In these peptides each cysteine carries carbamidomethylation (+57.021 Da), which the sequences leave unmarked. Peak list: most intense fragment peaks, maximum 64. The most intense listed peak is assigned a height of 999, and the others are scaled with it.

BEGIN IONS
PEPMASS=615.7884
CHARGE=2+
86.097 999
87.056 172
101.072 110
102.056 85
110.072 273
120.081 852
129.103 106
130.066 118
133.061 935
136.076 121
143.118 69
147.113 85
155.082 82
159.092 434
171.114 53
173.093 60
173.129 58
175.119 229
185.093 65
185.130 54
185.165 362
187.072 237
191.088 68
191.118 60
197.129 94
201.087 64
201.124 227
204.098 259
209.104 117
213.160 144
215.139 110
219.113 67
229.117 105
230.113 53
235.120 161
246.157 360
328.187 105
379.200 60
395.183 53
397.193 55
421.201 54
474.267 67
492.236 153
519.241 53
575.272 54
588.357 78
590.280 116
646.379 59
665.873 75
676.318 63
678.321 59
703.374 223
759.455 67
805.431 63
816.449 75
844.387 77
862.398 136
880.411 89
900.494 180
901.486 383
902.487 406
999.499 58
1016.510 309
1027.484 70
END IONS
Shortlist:
- WPHAWTTFAN, 99%
Molecular formula: C60H75N15O14 | Calculated mass: 1229.5618 Da | Source protein: Aminopeptidase N (pepN5, A0ABY3Z653) | Protein positions: 343-352 | Taxon: Streptomyces rimosus | Cleavage: one end was not made by the enzyme | Residues whose order the peaks leave open: W1-H3
Interpreted peaks: 87.056 (Imm-N); 110.072 (Imm-H); 120.081 (Imm-F); 133.061 (y_1); 159.092 (Imm-W); 187.072 (y_2-NH3); 204.098 (y_2); 395.183 (HAW internal); 421.201 (b_3); 492.236 (b_4); 678.321 (b_5); 862.398 (b_7-H2O); 880.411 (b_7); 1027.484 (b_8)

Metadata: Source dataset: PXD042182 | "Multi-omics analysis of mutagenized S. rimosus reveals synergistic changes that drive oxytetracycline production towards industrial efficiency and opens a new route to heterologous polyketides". The origin of the sample is Streptomyces rimosus subsp. rimosus. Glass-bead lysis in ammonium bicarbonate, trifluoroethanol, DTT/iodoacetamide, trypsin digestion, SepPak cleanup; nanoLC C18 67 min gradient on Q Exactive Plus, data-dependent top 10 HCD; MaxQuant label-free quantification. Conditions of this sample: material: cells. Proteins were proteolysed with trypsin. Processing: isotope clusters collapsed and converted to charge 1; other peaks left as measured.